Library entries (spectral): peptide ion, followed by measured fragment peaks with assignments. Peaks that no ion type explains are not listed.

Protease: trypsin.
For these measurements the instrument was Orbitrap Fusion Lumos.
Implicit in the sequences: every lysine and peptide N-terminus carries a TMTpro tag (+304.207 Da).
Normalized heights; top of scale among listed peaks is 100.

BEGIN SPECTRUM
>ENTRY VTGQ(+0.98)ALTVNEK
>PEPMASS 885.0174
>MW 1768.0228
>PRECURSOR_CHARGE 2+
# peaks
pic 305.21 / 51.8 <whole tag>
pic 376.29 / 44.3 <a(1)>
pic 404.28 / 100.0 <b(1)>
pic 451.32 / 88.0 <y(1)>
pic 580.36 / 46.0 <y(2)>
pic 691.40 / 43.8 <b(4)>
pic 762.43 / 76.8 <b(5)>
pic 875.52 / 50.3 <b(6)>
pic 894.52 / 55.8 <y(5)>
pic 976.56 / 47.6 <b(7)>
pic 1075.64 / 52.4 <b(8)>
END SPECTRUM
Certainty: strong, 95%

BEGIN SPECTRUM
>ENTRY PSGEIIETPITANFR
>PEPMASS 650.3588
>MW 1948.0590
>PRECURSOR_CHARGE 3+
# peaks
pic 175.12 / 4.6 <y(1)>
pic 183.15 / 8.2 <int. PI-28>
pic 211.14 / 3.7 <int. PI>
pic 213.09 / 2.3 <int. ET-18>
pic 215.14 / 2.6 <int. IT>
pic 227.18 / 1.1 <int. II>
pic 231.10 / 1.3 <int. ET>
pic 243.13 / 5.9 <int. EI>
pic 287.14 / 1.3 <int. TAN>
pic 294.18 / 1.5 <int. TPI-18>
pic 305.21 / 4.0 <whole tag>
pic 312.19 / 3.1 <int. TPI>
pic 322.19 / 1.8 <y(2)>
pic 344.18 / 1.5 <int. IET>
pic 383.23 / 1.3 <int. PITA>
pic 409.73 / 6.8 <y(7)^2+>
pic 419.20 / 2.5 <y(3)-17>
pic 436.23 / 2.8 <y(3)>
pic 460.25 / 1.1 <y(8)^2+>
pic 489.30 / 7.0 <b(2)>
pic 497.27 / 1.3 <int. PITAN>
pic 507.27 / 8.9 <y(4)>
pic 528.31 / 1.2 <b(3)-18>
pic 546.32 / 9.8 <b(3)>
pic 591.29 / 1.5 <y(5)-17>
pic 608.31 / 28.9 <y(5)>
pic 647.37 / 10.5 <a(4)>
pic 675.36 / 100.0 <b(4)>
pic 721.40 / 12.5 <y(6)>
pic 760.45 / 10.8 <a(5)>
pic 770.43 / 1.1 <b(5)-18>
pic 788.45 / 74.9 <b(5)>
pic 800.44 / 1.2 <y(7)-18>
pic 801.42 / 2.6 <y(7)-17>
pic 818.45 / 57.3 <y(7)>
pic 901.53 / 10.6 <b(6)>
pic 919.50 / 14.3 <y(8)>
pic 1048.54 / 16.5 <y(9)>
pic 1113.61 / 1.2 <b(8)-18>
pic 1131.62 / 1.7 <b(8)>
pic 1143.61 / 2.2 <y(10)-18>
pic 1161.62 / 4.4 <y(10)>
END SPECTRUM
Certainty: very strong, 99%

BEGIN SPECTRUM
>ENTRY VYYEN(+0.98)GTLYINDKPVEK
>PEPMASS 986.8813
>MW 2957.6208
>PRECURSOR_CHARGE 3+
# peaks
pic 305.21 / 32.2 <whole tag>
pic 376.29 / 25.3 <a(1)>
pic 404.28 / 66.7 <b(1)>
pic 451.32 / 51.3 <y(1)>
pic 567.34 / 33.6 <b(2)>
pic 580.36 / 29.1 <y(2)>
pic 604.89 / 51.8 <y(5)^2+>
pic 702.42 / 7.1 <a(3)>
pic 719.43 / 14.2 <y(7)^2+>
pic 730.41 / 19.9 <b(3)>
pic 776.48 / 100.0 <y(4)>
pic 831.45 / 6.2 <a(4)>
pic 857.51 / 11.1 <y(9)^2+>
pic 859.45 / 36.7 <b(4)>
pic 974.48 / 58.0 <b(5)>
pic 993.08 / 30.9 <y(12)^2+>
pic 1050.59 / 13.8 <y(13)^2+>
pic 1092.08 / 15.2 <b(13)^2+>
pic 1132.55 / 11.9 <b(7)>
pic 1208.79 / 11.5 <y(5)>
pic 1245.63 / 19.8 <b(8)>
pic 1278.18 / 7.7 <y(16)^2+>
pic 1408.70 / 11.3 <b(9)>
pic 1437.85 / 15.0 <y(7)>
pic 1550.93 / 7.9 <y(8)>
pic 1750.86 / 13.0 <b(12)>
END SPECTRUM
Certainty: very strong, 99%

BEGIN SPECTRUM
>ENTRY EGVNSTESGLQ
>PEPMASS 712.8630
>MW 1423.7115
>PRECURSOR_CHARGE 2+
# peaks
pic 147.08 / 93.5 <y(1)>
pic 260.16 / 21.0 <y(2)>
pic 305.22 / 11.4 <whole tag>
pic 404.21 / 17.0 <y(4)>
pic 491.28 / 41.1 <b(2)>
pic 562.35 / 20.1 <a(3)>
pic 590.35 / 97.0 <b(3)>
pic 704.39 / 100.0 <b(4)>
pic 773.41 / 28.4 <b(5)-18>
pic 791.42 / 51.5 <b(5)>
pic 874.46 / 20.9 <b(6)-18>
pic 892.47 / 32.4 <b(6)>
pic 1021.51 / 29.5 <b(7)>
pic 1108.55 / 26.1 <b(8)>
pic 1147.55 / 24.1 <b(9)-18>
pic 1165.57 / 71.3 <b(9)>
END SPECTRUM
Certainty: very strong, 99%